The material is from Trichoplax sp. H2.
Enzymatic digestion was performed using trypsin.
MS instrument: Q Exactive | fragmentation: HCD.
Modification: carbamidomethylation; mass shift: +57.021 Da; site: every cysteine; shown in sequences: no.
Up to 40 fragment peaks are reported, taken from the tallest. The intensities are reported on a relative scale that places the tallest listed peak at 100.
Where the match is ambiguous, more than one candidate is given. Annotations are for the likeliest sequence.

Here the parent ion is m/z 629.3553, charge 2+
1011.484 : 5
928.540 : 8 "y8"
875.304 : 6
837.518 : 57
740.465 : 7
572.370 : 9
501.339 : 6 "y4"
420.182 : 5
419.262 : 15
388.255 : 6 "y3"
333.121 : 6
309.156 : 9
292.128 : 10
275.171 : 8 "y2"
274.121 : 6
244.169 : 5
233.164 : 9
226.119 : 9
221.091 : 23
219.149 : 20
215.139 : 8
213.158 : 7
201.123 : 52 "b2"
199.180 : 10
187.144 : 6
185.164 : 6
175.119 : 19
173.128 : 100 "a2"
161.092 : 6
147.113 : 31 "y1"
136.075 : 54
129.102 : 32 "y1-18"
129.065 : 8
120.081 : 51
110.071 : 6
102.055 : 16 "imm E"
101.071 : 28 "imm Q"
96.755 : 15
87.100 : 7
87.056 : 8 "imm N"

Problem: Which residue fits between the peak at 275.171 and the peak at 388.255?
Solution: Delta = 113.084; match: leucine or isoleucine (L/I) (residue mass 113.084).

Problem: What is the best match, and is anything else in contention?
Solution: SLENEIAILQK
Assignment confidence: very strong, 98%